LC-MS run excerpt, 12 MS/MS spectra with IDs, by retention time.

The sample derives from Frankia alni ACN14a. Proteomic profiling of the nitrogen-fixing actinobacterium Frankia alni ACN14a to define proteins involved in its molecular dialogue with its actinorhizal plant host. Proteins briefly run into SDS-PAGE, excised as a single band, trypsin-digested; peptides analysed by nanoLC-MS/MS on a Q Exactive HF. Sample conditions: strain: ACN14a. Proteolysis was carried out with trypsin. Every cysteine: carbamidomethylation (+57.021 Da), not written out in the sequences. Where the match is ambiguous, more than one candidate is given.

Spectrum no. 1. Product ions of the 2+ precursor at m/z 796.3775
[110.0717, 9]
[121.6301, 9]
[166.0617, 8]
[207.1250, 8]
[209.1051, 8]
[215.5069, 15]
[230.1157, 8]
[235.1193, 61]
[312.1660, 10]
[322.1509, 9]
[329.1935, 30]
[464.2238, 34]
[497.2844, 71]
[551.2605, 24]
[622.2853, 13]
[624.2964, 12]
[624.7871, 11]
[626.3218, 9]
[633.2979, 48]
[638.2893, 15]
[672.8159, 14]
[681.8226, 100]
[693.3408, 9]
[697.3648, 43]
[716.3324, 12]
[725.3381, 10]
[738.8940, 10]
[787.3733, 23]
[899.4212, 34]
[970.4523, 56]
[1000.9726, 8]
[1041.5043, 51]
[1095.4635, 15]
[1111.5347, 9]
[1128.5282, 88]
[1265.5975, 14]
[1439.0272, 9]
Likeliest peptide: AASPHSAASDAEPAPGR
P(correct): 99%
Not ruled out: nothing close
Fragment ions:
[110.0717, 9] "imm(H)"
[121.6301, 9] "?"
[166.0617, 8] "?"
[207.1250, 8] "int PH-CO"
[209.1051, 8] "?"
[215.5069, 15] "?"
[230.1157, 8] "b3"
[235.1193, 61] "int PH"
[312.1660, 10] "y3-NH3"
[322.1509, 9] "int SPH"
[329.1935, 30] "y3"
[464.2238, 34] "b5"
[497.2844, 71] "y5"
[551.2605, 24] "b6"
[622.2853, 13] "b7"
[624.2964, 12] "y13-H2O 2+"
[624.7871, 11] "y13-NH3 2+"
[626.3218, 9] "y6"
[633.2979, 48] "y13 2+"
[638.2893, 15] "?"
[672.8159, 14] "y14-H2O 2+"
[681.8226, 100] "y14 2+"
[693.3408, 9] "b8"
[697.3648, 43] "y7"
[716.3324, 12] "y15-H2O 2+"
[725.3381, 10] "y15 2+"
[738.8940, 10] "?"
[787.3733, 23] "p-H2O 2+"
[899.4212, 34] "y9"
[970.4523, 56] "y10"
[1000.9726, 8] "?"
[1041.5043, 51] "y11"
[1095.4635, 15] "b12"
[1111.5347, 9] "?"
[1128.5282, 88] "y12"
[1265.5975, 14] "y13"
[1439.0272, 9] "?"

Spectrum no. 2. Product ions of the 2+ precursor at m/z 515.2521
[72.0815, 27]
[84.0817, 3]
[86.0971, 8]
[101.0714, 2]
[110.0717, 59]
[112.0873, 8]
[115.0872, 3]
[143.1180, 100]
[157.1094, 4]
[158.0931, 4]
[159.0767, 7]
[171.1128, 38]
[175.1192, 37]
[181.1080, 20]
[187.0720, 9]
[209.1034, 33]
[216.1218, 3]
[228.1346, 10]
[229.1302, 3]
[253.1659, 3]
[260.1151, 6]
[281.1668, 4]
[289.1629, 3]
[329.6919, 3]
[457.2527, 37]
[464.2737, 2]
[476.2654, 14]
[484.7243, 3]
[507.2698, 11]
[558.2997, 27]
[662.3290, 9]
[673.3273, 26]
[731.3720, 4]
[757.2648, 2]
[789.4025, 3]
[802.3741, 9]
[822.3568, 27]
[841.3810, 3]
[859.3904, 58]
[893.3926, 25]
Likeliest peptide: AVGEDTPAGGR
P(correct): 99%
Not ruled out: nothing close
Fragment ions:
[72.0815, 27] "imm(V)"
[84.0817, 3] "?"
[86.0971, 8] "?"
[101.0714, 2] "?"
[110.0717, 59] "?"
[112.0873, 8] "imm(R-NH3)"
[115.0872, 3] "?"
[143.1180, 100] "a2"
[157.1094, 4] "y1-H2O"
[158.0931, 4] "y1-NH3"
[159.0767, 7] "int GE-CO"
[171.1128, 38] "b2"
[175.1192, 37] "y1"
[181.1080, 20] "?"
[187.0720, 9] "int GE"
[209.1034, 33] "?"
[216.1218, 3] "?"
[228.1346, 10] "b3"
[229.1302, 3] "y5 2+"
[253.1659, 3] "?"
[260.1151, 6] "?"
[281.1668, 4] "?"
[289.1629, 3] "y3"
[329.6919, 3] "?"
[457.2527, 37] "y5"
[464.2737, 2] "?"
[476.2654, 14] "?"
[484.7243, 3] "?"
[507.2698, 11] "?"
[558.2997, 27] "y6"
[662.3290, 9] "?"
[673.3273, 26] "y7"
[731.3720, 4] "?"
[757.2648, 2] "?"
[789.4025, 3] "?"
[802.3741, 9] "y8"
[822.3568, 27] "?"
[841.3810, 3] "y9-H2O"
[859.3904, 58] "y9"
[893.3926, 25] "?"
Probable co-eluting peptide: HACADMAVR, 2+, precursor 515.73. Ions: b2 = 209.1034; y4 = 476.2654; y6 = 662.3290; y7 = 822.3568; y8 = 893.3926

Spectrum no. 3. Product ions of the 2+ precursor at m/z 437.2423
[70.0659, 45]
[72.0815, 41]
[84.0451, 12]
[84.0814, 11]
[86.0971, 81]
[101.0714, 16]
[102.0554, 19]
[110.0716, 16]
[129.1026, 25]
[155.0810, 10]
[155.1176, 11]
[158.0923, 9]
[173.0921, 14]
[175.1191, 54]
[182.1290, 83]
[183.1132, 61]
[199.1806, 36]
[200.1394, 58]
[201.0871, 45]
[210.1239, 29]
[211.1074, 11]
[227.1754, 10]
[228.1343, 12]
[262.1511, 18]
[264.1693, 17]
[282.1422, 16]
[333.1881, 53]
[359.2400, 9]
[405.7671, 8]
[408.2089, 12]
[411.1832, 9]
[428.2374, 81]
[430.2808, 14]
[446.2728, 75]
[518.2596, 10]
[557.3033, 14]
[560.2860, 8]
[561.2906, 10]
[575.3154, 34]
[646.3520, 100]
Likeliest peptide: QVAELASR
P(correct): 99%
Not ruled out: nothing close
Fragment ions:
[70.0659, 45] "?"
[72.0815, 41] "imm(V)"
[84.0451, 12] "imm(E-H2O)"
[84.0814, 11] "?"
[86.0971, 81] "imm(L/I)"
[101.0714, 16] "a1"
[102.0554, 19] "imm(E)"
[110.0716, 16] "?"
[129.1026, 25] "?"
[155.0810, 10] "?"
[155.1176, 11] "?"
[158.0923, 9] "y1-NH3"
[173.0921, 14] "int AE-CO"
[175.1191, 54] "y1"
[182.1290, 83] "?"
[183.1132, 61] "?"
[199.1806, 36] "?"
[200.1394, 58] "a2"
[201.0871, 45] "int AE"
[210.1239, 29] "b2-H2O"
[211.1074, 11] "b2-NH3"
[227.1754, 10] "?"
[228.1343, 12] "b2"
[262.1511, 18] "y2"
[264.1693, 17] "?"
[282.1422, 16] "b3-NH3"
[333.1881, 53] "y3"
[359.2400, 9] "?"
[405.7671, 8] "?"
[408.2089, 12] "?"
[411.1832, 9] "b4-NH3"
[428.2374, 81] "p-H2O 2+"
[430.2808, 14] "?"
[446.2728, 75] "y4"
[518.2596, 10] "?"
[557.3033, 14] "y5-H2O"
[560.2860, 8] "?"
[561.2906, 10] "?"
[575.3154, 34] "y5"
[646.3520, 100] "y6"

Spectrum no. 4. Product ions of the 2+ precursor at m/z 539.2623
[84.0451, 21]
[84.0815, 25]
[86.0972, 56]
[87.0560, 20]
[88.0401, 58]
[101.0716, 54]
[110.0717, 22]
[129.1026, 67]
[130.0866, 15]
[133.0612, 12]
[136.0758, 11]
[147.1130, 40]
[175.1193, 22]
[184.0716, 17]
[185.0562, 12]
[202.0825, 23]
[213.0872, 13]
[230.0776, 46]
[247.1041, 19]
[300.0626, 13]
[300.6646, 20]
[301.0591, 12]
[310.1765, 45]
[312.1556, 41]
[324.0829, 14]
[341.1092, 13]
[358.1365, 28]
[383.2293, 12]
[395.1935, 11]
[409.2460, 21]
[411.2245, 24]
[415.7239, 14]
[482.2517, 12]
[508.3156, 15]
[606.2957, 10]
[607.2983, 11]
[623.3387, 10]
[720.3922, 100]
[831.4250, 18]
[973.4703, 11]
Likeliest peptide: NDQPDVVYK
P(correct): 99%
Not ruled out: nothing close
Fragment ions:
[84.0451, 21] "imm(Q-NH3)"
[84.0815, 25] "imm(K-NH3)"
[86.0972, 56] "?"
[87.0560, 20] "a1"
[88.0401, 58] "imm(D)"
[101.0716, 54] "imm(Q)"
[110.0717, 22] "?"
[129.1026, 67] "y1-H2O"
[130.0866, 15] "y1-NH3"
[133.0612, 12] "?"
[136.0758, 11] "imm(Y)"
[147.1130, 40] "y1"
[175.1193, 22] "?"
[184.0716, 17] "?"
[185.0562, 12] "?"
[202.0825, 23] "a2"
[213.0872, 13] "int PD"
[230.0776, 46] "b2"
[247.1041, 19] "?"
[300.0626, 13] "?"
[300.6646, 20] "?"
[301.0591, 12] "?"
[310.1765, 45] "y2"
[312.1556, 41] "int PDV"
[324.0829, 14] "?"
[341.1092, 13] "b3-NH3"
[358.1365, 28] "b3"
[383.2293, 12] "?"
[395.1935, 11] "?"
[409.2460, 21] "y3"
[411.2245, 24] "int PDVV"
[415.7239, 14] "y7-H2O 2+"
[482.2517, 12] "?"
[508.3156, 15] "y4"
[606.2957, 10] "?"
[607.2983, 11] "?"
[623.3387, 10] "y5"
[720.3922, 100] "y6"
[831.4250, 18] "y7-NH3"
[973.4703, 11] "?"

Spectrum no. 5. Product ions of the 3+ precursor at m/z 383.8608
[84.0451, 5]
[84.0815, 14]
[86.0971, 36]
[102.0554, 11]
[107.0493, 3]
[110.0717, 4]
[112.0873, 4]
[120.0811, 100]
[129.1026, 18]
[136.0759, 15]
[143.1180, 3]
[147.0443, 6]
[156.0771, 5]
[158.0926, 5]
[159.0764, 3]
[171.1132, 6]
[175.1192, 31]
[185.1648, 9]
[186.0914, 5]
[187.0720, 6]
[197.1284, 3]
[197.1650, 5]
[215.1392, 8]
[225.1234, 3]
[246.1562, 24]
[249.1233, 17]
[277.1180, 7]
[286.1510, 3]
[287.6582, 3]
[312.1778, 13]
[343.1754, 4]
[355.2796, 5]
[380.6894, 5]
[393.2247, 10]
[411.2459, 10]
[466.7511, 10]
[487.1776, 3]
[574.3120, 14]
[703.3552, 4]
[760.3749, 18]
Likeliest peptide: FELGEYVHR
P(correct): 99%
Not ruled out: nothing close
Fragment ions:
[84.0451, 5] "imm(E-H2O)"
[84.0815, 14] "?"
[86.0971, 36] "imm(L/I)"
[102.0554, 11] "imm(E)"
[107.0493, 3] "?"
[110.0717, 4] "imm(H)"
[112.0873, 4] "imm(R-NH3)"
[120.0811, 100] "imm(F)"
[129.1026, 18] "?"
[136.0759, 15] "imm(Y)"
[143.1180, 3] "int LG-CO"
[147.0443, 6] "?"
[156.0771, 5] "?"
[158.0926, 5] "y1-NH3"
[159.0764, 3] "int GE-CO"
[171.1132, 6] "int LG"
[175.1192, 31] "y1"
[185.1648, 9] "?"
[186.0914, 5] "?"
[187.0720, 6] "int GE"
[197.1284, 3] "?"
[197.1650, 5] "?"
[215.1392, 8] "?"
[225.1234, 3] "?"
[246.1562, 24] "?"
[249.1233, 17] "a2"
[277.1180, 7] "b2"
[286.1510, 3] "?"
[287.6582, 3] "y4 2+"
[312.1778, 13] "y2"
[343.1754, 4] "y5-H2O 2+"
[355.2796, 5] "?"
[380.6894, 5] "y6 2+"
[393.2247, 10] "?"
[411.2459, 10] "y3"
[466.7511, 10] "?"
[487.1776, 3] "?"
[574.3120, 14] "y4"
[703.3552, 4] "y5"
[760.3749, 18] "y6"

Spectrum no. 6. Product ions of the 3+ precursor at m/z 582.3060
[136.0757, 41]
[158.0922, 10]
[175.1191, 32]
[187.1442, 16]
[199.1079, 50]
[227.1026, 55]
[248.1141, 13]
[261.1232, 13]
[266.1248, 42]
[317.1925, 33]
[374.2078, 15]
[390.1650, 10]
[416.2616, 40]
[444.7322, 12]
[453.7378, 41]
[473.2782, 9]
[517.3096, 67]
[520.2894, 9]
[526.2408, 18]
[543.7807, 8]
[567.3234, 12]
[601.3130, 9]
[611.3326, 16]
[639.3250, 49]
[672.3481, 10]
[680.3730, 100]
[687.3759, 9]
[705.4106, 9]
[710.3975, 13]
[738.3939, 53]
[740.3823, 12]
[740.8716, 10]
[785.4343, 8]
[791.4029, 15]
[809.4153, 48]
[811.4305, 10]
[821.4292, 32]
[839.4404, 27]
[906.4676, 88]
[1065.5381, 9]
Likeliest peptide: GAHPYLVTPEYTVAAR
P(correct): 99%
Not ruled out: nothing close
Fragment ions:
[136.0757, 41] "imm(Y)"
[158.0922, 10] "y1-NH3"
[175.1191, 32] "y1"
[187.1442, 16] "?"
[199.1079, 50] "int TP"
[227.1026, 55] "int PE"
[248.1141, 13] "b3-H2O"
[261.1232, 13] "int PY"
[266.1248, 42] "b3"
[317.1925, 33] "y3"
[374.2078, 15] "int PYL"
[390.1650, 10] "int PEY"
[416.2616, 40] "y4"
[444.7322, 12] "y8-H2O 2+"
[453.7378, 41] "y8 2+"
[473.2782, 9] "int PYLV"
[517.3096, 67] "y5"
[520.2894, 9] "?"
[526.2408, 18] "b5"
[543.7807, 8] "?"
[567.3234, 12] "?"
[601.3130, 9] "?"
[611.3326, 16] "a6"
[639.3250, 49] "b6"
[672.3481, 10] "?"
[680.3730, 100] "y6"
[687.3759, 9] "?"
[705.4106, 9] "?"
[710.3975, 13] "a7"
[738.3939, 53] "b7"
[740.3823, 12] "?"
[740.8716, 10] "?"
[785.4343, 8] "?"
[791.4029, 15] "y7-H2O"
[809.4153, 48] "y7"
[811.4305, 10] "?"
[821.4292, 32] "b8-H2O"
[839.4404, 27] "b8"
[906.4676, 88] "y8"
[1065.5381, 9] "b10"

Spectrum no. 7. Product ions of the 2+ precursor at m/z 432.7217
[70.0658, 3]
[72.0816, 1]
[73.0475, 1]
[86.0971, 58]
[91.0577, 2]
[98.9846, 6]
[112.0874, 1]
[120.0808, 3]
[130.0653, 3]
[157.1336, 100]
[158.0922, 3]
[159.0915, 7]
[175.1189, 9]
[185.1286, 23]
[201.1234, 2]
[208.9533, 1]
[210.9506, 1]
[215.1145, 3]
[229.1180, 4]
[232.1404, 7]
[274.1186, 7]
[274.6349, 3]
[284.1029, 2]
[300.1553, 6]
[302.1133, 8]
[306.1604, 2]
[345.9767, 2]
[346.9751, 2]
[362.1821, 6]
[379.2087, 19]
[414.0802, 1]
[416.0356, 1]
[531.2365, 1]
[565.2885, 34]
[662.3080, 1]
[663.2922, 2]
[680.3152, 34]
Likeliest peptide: ALDWFGR
P(correct): 99%
Not ruled out: nothing close
Fragment ions:
[70.0658, 3] "?"
[72.0816, 1] "?"
[73.0475, 1] "?"
[86.0971, 58] "imm(L/I)"
[91.0577, 2] "?"
[98.9846, 6] "?"
[112.0874, 1] "imm(R-NH3)"
[120.0808, 3] "imm(F)"
[130.0653, 3] "?"
[157.1336, 100] "a2"
[158.0922, 3] "y1-NH3"
[159.0915, 7] "imm(W)"
[175.1189, 9] "y1"
[185.1286, 23] "b2"
[201.1234, 2] "int LD-CO"
[208.9533, 1] "?"
[210.9506, 1] "?"
[215.1145, 3] "y2-NH3"
[229.1180, 4] "int LD"
[232.1404, 7] "y2"
[274.1186, 7] "int DW-CO"
[274.6349, 3] "y4-NH3 2+"
[284.1029, 2] "?"
[300.1553, 6] "b3"
[302.1133, 8] "int DW"
[306.1604, 2] "?"
[345.9767, 2] "?"
[346.9751, 2] "?"
[362.1821, 6] "y3-NH3"
[379.2087, 19] "y3"
[414.0802, 1] "?"
[416.0356, 1] "?"
[531.2365, 1] "?"
[565.2885, 34] "y4"
[662.3080, 1] "y5-H2O"
[663.2922, 2] "y5-NH3"
[680.3152, 34] "y5"

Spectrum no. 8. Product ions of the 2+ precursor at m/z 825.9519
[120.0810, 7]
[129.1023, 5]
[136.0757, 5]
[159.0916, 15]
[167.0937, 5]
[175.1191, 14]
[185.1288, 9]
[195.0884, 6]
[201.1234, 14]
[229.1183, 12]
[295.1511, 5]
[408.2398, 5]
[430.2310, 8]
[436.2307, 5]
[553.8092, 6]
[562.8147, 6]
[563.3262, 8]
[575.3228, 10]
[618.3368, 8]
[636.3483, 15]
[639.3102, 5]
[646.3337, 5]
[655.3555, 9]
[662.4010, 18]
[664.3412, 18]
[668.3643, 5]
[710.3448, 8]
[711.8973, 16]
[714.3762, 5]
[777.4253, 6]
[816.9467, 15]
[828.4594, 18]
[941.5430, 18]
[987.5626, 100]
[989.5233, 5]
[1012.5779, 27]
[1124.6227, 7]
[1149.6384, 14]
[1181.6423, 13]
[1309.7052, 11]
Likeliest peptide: EVLGAGHPIDVALFGR
P(correct): 99%
Not ruled out: nothing close
Fragment ions:
[120.0810, 7] "imm(F)"
[129.1023, 5] "?"
[136.0757, 5] "?"
[159.0916, 15] "?"
[167.0937, 5] "int GH-CO"
[175.1191, 14] "y1"
[185.1288, 9] "int AL"
[195.0884, 6] "int GH"
[201.1234, 14] "a2"
[229.1183, 12] "b2"
[295.1511, 5] "?"
[408.2398, 5] "?"
[430.2310, 8] "?"
[436.2307, 5] "?"
[553.8092, 6] "y10-H2O 2+"
[562.8147, 6] "y10 2+"
[563.3262, 8] "y5"
[575.3228, 10] "?"
[618.3368, 8] "y12-NH3 2+"
[636.3483, 15] "a7"
[639.3102, 5] "?"
[646.3337, 5] "b7-H2O"
[655.3555, 9] "y13 2+"
[662.4010, 18] "y6"
[664.3412, 18] "b7"
[668.3643, 5] "?"
[710.3448, 8] "?"
[711.8973, 16] "y14 2+"
[714.3762, 5] "?"
[777.4253, 6] "y7"
[816.9467, 15] "p-H2O 2+"
[828.4594, 18] "?"
[941.5430, 18] "?"
[987.5626, 100] "y9"
[989.5233, 5] "?"
[1012.5779, 27] "?"
[1124.6227, 7] "y10"
[1149.6384, 14] "?"
[1181.6423, 13] "y11"
[1309.7052, 11] "y13"

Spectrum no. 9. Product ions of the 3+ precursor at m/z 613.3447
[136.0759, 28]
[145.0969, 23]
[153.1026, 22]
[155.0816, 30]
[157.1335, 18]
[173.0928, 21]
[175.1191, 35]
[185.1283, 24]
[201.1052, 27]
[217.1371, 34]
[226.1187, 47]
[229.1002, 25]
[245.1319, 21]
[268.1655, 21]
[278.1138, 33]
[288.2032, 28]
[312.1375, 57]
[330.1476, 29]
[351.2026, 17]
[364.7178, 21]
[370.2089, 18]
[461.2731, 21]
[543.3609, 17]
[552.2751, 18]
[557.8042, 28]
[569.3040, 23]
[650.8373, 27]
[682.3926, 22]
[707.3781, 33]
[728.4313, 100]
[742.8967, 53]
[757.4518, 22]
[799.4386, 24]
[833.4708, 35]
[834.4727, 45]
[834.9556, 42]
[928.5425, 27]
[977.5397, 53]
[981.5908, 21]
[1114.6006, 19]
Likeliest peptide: QAAVAAGIPMTVPAVTVNK
P(correct): 90%
Not ruled out: nothing close
Fragment ions:
[136.0759, 28] "?"
[145.0969, 23] "?"
[153.1026, 22] "?"
[155.0816, 30] "?"
[157.1335, 18] "?"
[173.0928, 21] "?"
[175.1191, 35] "?"
[185.1283, 24] "?"
[201.1052, 27] "?"
[217.1371, 34] "?"
[226.1187, 47] "?"
[229.1002, 25] "?"
[245.1319, 21] "?"
[268.1655, 21] "int GIP"
[278.1138, 33] "?"
[288.2032, 28] "?"
[312.1375, 57] "int PMT-H2O"
[330.1476, 29] "int PMT"
[351.2026, 17] "?"
[364.7178, 21] "y7 2+"
[370.2089, 18] "b4"
[461.2731, 21] "y4"
[543.3609, 17] "?"
[552.2751, 18] "b7-NH3"
[557.8042, 28] "?"
[569.3040, 23] "b7"
[650.8373, 27] "?"
[682.3926, 22] "b8"
[707.3781, 33] "?"
[728.4313, 100] "y7"
[742.8967, 53] "?"
[757.4518, 22] "?"
[799.4386, 24] "?"
[833.4708, 35] "?"
[834.4727, 45] "?"
[834.9556, 42] "?"
[928.5425, 27] "y9"
[977.5397, 53] "?"
[981.5908, 21] "?"
[1114.6006, 19] "?"

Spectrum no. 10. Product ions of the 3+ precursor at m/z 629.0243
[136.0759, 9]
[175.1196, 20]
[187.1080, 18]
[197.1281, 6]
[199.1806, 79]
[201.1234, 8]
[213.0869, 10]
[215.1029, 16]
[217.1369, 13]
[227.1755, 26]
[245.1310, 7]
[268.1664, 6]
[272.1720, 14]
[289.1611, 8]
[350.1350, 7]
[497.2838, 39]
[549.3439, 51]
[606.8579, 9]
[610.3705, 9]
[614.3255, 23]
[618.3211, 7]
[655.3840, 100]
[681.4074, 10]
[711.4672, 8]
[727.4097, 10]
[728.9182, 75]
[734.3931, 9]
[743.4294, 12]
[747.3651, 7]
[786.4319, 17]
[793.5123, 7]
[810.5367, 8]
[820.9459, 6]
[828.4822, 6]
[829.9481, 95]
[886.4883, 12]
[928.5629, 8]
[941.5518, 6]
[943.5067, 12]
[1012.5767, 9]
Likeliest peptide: LLSDFPDTSVVALVRPR
P(correct): 99%
Not ruled out: nothing close
Fragment ions:
[136.0759, 9] "?"
[175.1196, 20] "y1"
[187.1080, 18] "int SV"
[197.1281, 6] "?"
[199.1806, 79] "a2"
[201.1234, 8] "int LS"
[213.0869, 10] "int PD"
[215.1029, 16] "?"
[217.1369, 13] "?"
[227.1755, 26] "b2"
[245.1310, 7] "int FP"
[268.1664, 6] "?"
[272.1720, 14] "y2"
[289.1611, 8] "?"
[350.1350, 7] "int SDF"
[497.2838, 39] "?"
[549.3439, 51] "y10 2+"
[606.8579, 9] "y11 2+"
[610.3705, 9] "?"
[614.3255, 23] "?"
[618.3211, 7] "?"
[655.3840, 100] "y12 2+"
[681.4074, 10] "?"
[711.4672, 8] "y6"
[727.4097, 10] "?"
[728.9182, 75] "y13 2+"
[734.3931, 9] "?"
[743.4294, 12] "?"
[747.3651, 7] "?"
[786.4319, 17] "y14 2+"
[793.5123, 7] "y7-NH3"
[810.5367, 8] "y7"
[820.9459, 6] "y15-H2O 2+"
[828.4822, 6] "?"
[829.9481, 95] "y15 2+"
[886.4883, 12] "y16 2+"
[928.5629, 8] "?"
[941.5518, 6] "?"
[943.5067, 12] "?"
[1012.5767, 9] "?"

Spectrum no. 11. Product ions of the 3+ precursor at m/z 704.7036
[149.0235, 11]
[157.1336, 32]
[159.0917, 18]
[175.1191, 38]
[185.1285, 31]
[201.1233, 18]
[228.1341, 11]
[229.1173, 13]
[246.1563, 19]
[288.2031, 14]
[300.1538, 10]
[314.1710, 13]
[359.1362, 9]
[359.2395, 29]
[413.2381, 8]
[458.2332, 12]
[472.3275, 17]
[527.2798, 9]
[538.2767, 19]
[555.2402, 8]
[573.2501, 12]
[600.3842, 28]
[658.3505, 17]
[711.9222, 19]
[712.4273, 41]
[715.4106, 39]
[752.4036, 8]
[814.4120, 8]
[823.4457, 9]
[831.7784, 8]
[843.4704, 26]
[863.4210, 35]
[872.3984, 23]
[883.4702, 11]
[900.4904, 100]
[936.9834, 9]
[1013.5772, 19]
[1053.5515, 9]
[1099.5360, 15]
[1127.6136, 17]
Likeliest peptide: IADGESLADLNLGQDQIALR
P(correct): 99%
Not ruled out: nothing close
Fragment ions:
[149.0235, 11] "?"
[157.1336, 32] "a2"
[159.0917, 18] "?"
[175.1191, 38] "y1"
[185.1285, 31] "b2"
[201.1233, 18] "int SL"
[228.1341, 11] "int LN"
[229.1173, 13] "int DL"
[246.1563, 19] "?"
[288.2031, 14] "y2"
[300.1538, 10] "b3"
[314.1710, 13] "?"
[359.1362, 9] "?"
[359.2395, 29] "y3"
[413.2381, 8] "y7-H2O 2+"
[458.2332, 12] "?"
[472.3275, 17] "y4"
[527.2798, 9] "?"
[538.2767, 19] "?"
[555.2402, 8] "b6-H2O"
[573.2501, 12] "b6"
[600.3842, 28] "y5"
[658.3505, 17] "?"
[711.9222, 19] "?"
[712.4273, 41] "?"
[715.4106, 39] "y6"
[752.4036, 8] "?"
[814.4120, 8] "?"
[823.4457, 9] "?"
[831.7784, 8] "?"
[843.4704, 26] "y7"
[863.4210, 35] "?"
[872.3984, 23] "b9"
[883.4702, 11] "y8-NH3"
[900.4904, 100] "y8"
[936.9834, 9] "?"
[1013.5772, 19] "y9"
[1053.5515, 9] "?"
[1099.5360, 15] "b11"
[1127.6136, 17] "y10"

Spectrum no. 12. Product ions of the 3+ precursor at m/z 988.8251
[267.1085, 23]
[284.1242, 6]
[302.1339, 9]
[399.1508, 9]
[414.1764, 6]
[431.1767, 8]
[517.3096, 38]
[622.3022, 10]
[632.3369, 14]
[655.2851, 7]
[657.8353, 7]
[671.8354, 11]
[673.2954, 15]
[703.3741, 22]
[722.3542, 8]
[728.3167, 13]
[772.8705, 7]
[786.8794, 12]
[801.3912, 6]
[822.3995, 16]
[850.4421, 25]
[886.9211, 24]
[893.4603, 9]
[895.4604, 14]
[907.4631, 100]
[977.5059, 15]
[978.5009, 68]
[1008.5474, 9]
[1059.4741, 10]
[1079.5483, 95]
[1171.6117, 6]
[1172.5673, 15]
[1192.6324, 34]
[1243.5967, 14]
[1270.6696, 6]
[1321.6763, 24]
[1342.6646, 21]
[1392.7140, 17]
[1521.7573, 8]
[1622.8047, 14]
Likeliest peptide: HEFTSAKEEIAVTEAEITAGFADTGLAR
P(correct): 99%
Not ruled out: nothing close
Fragment ions:
[267.1085, 23] "b2"
[284.1242, 6] "int TEA-H2O"
[302.1339, 9] "int TEA"
[399.1508, 9] "?"
[414.1764, 6] "b3"
[431.1767, 8] "int TEAE"
[517.3096, 38] "y5"
[622.3022, 10] "b11 2+"
[632.3369, 14] "y6"
[655.2851, 7] "b6-H2O"
[657.8353, 7] "?"
[671.8354, 11] "b12 2+"
[673.2954, 15] "b6"
[703.3741, 22] "y7"
[722.3542, 8] "b13 2+"
[728.3167, 13] "?"
[772.8705, 7] "?"
[786.8794, 12] "b14 2+"
[801.3912, 6] "b7"
[822.3995, 16] "b15 2+"
[850.4421, 25] "y8"
[886.9211, 24] "b16 2+"
[893.4603, 9] "?"
[895.4604, 14] "?"
[907.4631, 100] "y9"
[977.5059, 15] "?"
[978.5009, 68] "y10"
[1008.5474, 9] "?"
[1059.4741, 10] "b9"
[1079.5483, 95] "y11"
[1171.6117, 6] "?"
[1172.5673, 15] "b10"
[1192.6324, 34] "y12"
[1243.5967, 14] "b11"
[1270.6696, 6] "?"
[1321.6763, 24] "y13"
[1342.6646, 21] "b12"
[1392.7140, 17] "y14"
[1521.7573, 8] "y15"
[1622.8047, 14] "y16"